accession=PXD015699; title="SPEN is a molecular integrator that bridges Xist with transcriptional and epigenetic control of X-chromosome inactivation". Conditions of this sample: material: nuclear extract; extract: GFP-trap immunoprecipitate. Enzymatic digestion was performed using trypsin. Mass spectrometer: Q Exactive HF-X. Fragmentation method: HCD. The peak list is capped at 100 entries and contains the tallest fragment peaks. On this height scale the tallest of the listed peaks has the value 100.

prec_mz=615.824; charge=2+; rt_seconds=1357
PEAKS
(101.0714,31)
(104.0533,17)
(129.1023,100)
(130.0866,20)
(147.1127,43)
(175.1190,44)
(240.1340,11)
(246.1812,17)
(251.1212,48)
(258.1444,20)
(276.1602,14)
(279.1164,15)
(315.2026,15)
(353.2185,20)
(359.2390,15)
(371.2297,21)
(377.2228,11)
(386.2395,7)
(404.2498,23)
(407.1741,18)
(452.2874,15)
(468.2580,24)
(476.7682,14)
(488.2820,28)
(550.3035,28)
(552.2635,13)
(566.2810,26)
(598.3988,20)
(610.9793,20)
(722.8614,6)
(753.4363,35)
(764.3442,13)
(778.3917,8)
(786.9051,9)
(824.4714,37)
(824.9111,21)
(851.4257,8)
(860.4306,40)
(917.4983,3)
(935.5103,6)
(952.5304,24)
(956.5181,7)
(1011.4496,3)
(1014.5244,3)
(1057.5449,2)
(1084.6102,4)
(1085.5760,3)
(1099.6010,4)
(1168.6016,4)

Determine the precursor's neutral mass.
1229.633 Da [(m/z − 1.00728) × 2].

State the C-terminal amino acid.
Arginine (R)

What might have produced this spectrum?
MFQAHKEAIR
ID confidence: 99%
Not ruled out: none found

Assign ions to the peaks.
y1: 175.1190
y3: 359.2390
y4: 488.2820
y6: 753.4363
y6++: 377.2228
y7: 824.4714
y8: 952.5304
y8++: 476.7682
y9: 1099.6010
y9++: 550.3035
b2: 279.1164
b3: 407.1741
y8-NH3: 935.5103
y8-NH3++: 468.2580
a2: 251.1212
immonium Q: 101.0714
immonium M: 104.0533

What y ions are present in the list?
y1, y3, y4, y6, y7, y8 and y9.

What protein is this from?
pre-mRNA 3' end processing protein WDR33 (Wdr33, Q8K4P0), residues 197 to 206.

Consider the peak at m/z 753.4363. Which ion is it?
The ion y6 accounts for m/z 753.4363: the last 6 residues (HKEAIR), charge 1+.